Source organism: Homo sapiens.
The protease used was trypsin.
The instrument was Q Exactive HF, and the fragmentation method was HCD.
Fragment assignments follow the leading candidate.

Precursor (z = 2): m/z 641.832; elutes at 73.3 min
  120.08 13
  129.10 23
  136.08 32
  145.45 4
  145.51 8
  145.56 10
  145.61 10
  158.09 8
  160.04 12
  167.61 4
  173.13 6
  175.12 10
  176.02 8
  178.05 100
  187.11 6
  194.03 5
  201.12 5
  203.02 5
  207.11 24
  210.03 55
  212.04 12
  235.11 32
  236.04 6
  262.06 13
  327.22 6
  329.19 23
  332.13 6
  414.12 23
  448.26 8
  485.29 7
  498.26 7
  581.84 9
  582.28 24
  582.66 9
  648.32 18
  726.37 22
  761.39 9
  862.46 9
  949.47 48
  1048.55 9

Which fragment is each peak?
175.12 is y1 +R | 329.19 is y3 +PG | 485.29 is y5 +GV | 648.32 is y6 +M(diox) | 862.46 is y8 +TL | 949.47 is y9 +S | 1048.55 is y10 +V | 235.11 is b2 +AY | 158.09 is y1-NH3 | 207.11 is a2 | 136.08 is imm. Y

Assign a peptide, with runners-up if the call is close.
1. AYVSTLM(diox)GVPGR (confidence 0.90)

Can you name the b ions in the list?
b2.

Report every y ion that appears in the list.
y1, y3, y5, y6, y8, y9 and y10.

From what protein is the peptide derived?
Eukaryotic translation initiation factor 3 subunit F (EIF3F, O00303), residues 215 to 226.

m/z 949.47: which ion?
m/z 949.47: y9, the last 9 residues (STLMGVPGR), charge 1+.